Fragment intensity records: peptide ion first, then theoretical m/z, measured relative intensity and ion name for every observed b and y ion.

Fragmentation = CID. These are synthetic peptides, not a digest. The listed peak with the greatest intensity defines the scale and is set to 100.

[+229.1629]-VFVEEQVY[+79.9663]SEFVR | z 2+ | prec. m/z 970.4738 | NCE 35
    274.19 -> 1 <y2>
    329.24 -> 34 <b1>
    421.26 -> 16 <y3>
    440.68 -> 2 <y6^2>
    476.31 -> 39 <b2>
    490.22 -> 6 <y7^2>
    550.30 -> 3 <y4>
    554.25 -> 2 <y8^2>
    575.38 -> 41 <b3>
    618.77 -> 5 <y9^2>
    637.33 -> 13 <y5>
    683.29 -> 4 <y10^2>
    704.42 -> 49 <b4>
    732.82 -> 4 <y11^2>
    806.36 -> 10 <y12^2>
    833.46 -> 45 <b5>
    880.36 -> 34 <y6>
    961.52 -> 100 <b6>
    979.43 -> 17 <y7>
    1060.59 -> 26 <b7>
    1107.49 -> 8 <y8>
    1236.53 -> 17 <y9>
    1303.62 -> 13 <b8>
    1365.57 -> 13 <y10>
    1390.65 -> 3 <b9>
    1464.64 -> 24 <y11>
    1519.69 -> 14 <b10>
    1611.71 -> 57 <y12>
    1666.76 -> 9 <b11>
    1765.83 -> 21 <b12>

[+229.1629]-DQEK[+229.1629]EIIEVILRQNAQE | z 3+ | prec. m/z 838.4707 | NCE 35
    276.12 -> 1 <y2>
    345.20 -> 14 <b1>
    347.16 -> 1 <y3>
    473.26 -> 2 <b2>
    480.28 -> 8 <b4^2>
    544.80 -> 46 <b5^2>
    589.26 -> 5 <y5>
    600.32 -> 5 <y10^2>
    601.35 -> 51 <b6^2>
    602.30 -> 11 <b3>
    657.89 -> 43 <b7^2>
    713.41 -> 1 <y12^2>
    722.41 -> 100 <b8^2>
    745.36 -> 17 <y6>
    771.94 -> 72 <b9^2>
    828.48 -> 16 <b10^2>
    858.44 -> 18 <y7>
    885.03 -> 18 <b11^2>
    956.56 -> 17 <y14^2>
    959.56 -> 1 <b4>
    963.08 -> 13 <b12^2>
    971.53 -> 22 <y8>
    1021.08 -> 3 <y15^2>
    1027.11 -> 14 <b13^2>
    1070.60 -> 23 <y9>
    1084.13 -> 28 <b14^2>
    1085.11 -> 24 <y16^2>
    1088.60 -> 2 <b5>
    1119.65 -> 38 <b15^2>
    1183.68 -> 11 <b16^2>
    1199.64 -> 20 <y10>
    1201.68 -> 5 <b6>
    1312.72 -> 15 <y11>
    1314.77 -> 3 <b7>
    1425.81 -> 6 <y12>
    1443.81 -> 1 <b8>
    1542.88 -> 1 <b9>
    1554.85 -> 2 <y13>

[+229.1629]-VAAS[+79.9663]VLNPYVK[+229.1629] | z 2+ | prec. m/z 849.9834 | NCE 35
    329.24 -> 15 <b1>
    376.28 -> 37 <y1>
    400.28 -> 14 <b2>
    471.31 -> 15 <b3>
    475.34 -> 16 <y2>
    481.80 -> 1 <y6^2>
    638.41 -> 8 <y3>
    650.35 -> 2 <y9^2>
    685.87 -> 4 <y10^2>
    735.46 -> 100 <y4>
    737.38 -> 10 <b5>
    962.59 -> 31 <y6>
    964.51 -> 54 <b7>
    1061.66 -> 28 <y7>
    1224.62 -> 5 <b9>
    1228.65 -> 6 <y8>
    1299.69 -> 4 <y9>
    1323.69 -> 14 <b10>
    1370.73 -> 5 <y10>